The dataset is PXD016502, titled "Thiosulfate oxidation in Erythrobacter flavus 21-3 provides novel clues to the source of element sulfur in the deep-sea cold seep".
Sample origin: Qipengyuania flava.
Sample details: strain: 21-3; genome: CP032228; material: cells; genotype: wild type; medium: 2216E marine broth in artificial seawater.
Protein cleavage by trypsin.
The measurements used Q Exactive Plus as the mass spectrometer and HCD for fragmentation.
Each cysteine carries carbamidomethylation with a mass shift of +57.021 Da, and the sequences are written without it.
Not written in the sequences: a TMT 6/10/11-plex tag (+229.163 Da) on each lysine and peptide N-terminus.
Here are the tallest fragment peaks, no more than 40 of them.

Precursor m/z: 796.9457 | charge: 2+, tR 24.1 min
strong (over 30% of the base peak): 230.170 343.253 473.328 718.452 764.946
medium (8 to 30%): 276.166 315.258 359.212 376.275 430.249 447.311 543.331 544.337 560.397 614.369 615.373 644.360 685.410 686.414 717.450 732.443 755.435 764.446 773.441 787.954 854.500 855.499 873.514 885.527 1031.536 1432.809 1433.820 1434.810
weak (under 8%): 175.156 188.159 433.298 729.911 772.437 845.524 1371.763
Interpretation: LWDAGAGM[Oxidation]LGK
ID confidence: strong
Mods: oxidation on M8; Precursor mass error: -1.8 ppm; Intensity explained: 42%; Backbone bonds with an ion: 4 of 10; Protein: Glutamyl-tRNA(Gln) amidotransferase subunit A (gatA, A0A3T1CGQ9); Position in protein: 111-121; Stretches of unproven order: W2-D3, A4-L9
Matched peaks: 376.275: y1, 433.298: y2, 343.253: b1, 644.360: b3, 315.258: a1, 764.946: parent-CH4SO++, 787.954: parent-H2O++, 230.170: whole tag
Likely also present: LMGQSLGDIAK/2 at m/z 795.97, with 447.311: y2, 560.397: y3, 732.443: y5, 845.524: y6, 1031.536: b8